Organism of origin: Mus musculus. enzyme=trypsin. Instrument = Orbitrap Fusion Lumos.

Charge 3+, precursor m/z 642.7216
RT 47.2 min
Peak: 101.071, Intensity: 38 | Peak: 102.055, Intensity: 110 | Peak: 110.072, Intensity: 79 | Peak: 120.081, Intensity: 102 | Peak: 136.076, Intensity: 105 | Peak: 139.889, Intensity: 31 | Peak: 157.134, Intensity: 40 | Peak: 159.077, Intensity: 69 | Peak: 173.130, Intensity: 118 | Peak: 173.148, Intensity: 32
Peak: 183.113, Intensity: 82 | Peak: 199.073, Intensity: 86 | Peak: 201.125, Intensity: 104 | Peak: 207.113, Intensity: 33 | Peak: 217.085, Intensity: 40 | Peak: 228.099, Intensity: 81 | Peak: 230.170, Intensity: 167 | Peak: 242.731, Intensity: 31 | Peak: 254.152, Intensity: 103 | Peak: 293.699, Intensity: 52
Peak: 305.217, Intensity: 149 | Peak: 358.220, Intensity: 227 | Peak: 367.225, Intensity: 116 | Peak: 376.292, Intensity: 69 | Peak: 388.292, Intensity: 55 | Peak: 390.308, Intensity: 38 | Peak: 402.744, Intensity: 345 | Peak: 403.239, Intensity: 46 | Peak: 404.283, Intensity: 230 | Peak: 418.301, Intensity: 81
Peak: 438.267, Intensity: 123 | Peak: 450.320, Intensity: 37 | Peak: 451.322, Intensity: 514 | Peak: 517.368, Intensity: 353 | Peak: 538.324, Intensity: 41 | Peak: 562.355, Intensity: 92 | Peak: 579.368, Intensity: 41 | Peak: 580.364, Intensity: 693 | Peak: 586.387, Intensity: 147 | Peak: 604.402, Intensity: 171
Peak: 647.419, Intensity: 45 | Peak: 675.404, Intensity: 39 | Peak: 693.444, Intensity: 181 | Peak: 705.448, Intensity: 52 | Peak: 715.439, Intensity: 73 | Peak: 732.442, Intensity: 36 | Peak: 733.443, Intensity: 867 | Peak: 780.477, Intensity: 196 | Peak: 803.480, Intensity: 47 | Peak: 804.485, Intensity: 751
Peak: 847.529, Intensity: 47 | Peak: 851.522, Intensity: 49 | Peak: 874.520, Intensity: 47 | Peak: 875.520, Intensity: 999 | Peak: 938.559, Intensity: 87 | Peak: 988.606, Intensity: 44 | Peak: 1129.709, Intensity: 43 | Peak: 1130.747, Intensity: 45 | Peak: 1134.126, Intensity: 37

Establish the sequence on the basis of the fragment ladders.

The precursor sits at m/z 642.7216 with charge 3+, so the neutral mass is 1925.143 Da.

y ladder (C-terminus first), start = water + proton (19.018):
y1 451.322: +432.304 = K(+304.21)
y2 580.364: +129.042 = E
y3 693.444: +113.080 = L/I
y4 780.477: +87.033 = S
y5 851.522: +71.045 = A
y6 938.559: +87.037 = S
Delta (MH+ - last y): 987.59 = an unresolved gap

b-ion series, N-terminus onward, starting at 1.007 (a proton):
b1 404.283: +403.276 = V with the terminal +304.21
b2 517.368: +113.085 = L/I
b3 604.402: +87.034 = S
b4 733.443: +129.041 = E
b5 804.485: +71.042 = A
b6 875.520: +71.035 = A
b7 988.606: +113.086 = L/I

The spectrum matches (+304.21)-VLSEAAISASLEK(+304.21), whose calculated mass is 1925.133 Da. The mass differences alone cannot distinguish L from I.

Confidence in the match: 99%
Peak assignments: [(875.520, "b6"), (733.443, "b4"), (804.485, "b5"), (580.364, "y2"), (451.322, "y1"), (517.368, "b2"), (404.283, "b1"), (780.477, "y4"), (693.444, "y3"), (604.402, "b3"), (305.217, "intact tag"), (586.387, "b3-H2O"), (173.130, "int LS-CO"), (102.055, "E immonium"), (201.125, "int LS"), (562.355, "y2-H2O"), (938.559, "y6"), (199.073, "int SE-H2O"), (183.113, "int LS-H2O"), (715.439, "b4-H2O"), (159.077, "int SA"), (376.292, "a1"), (705.448, "a4"), (851.522, "y5"), (847.529, "a6"), (988.606, "b7"), (217.085, "int SE")]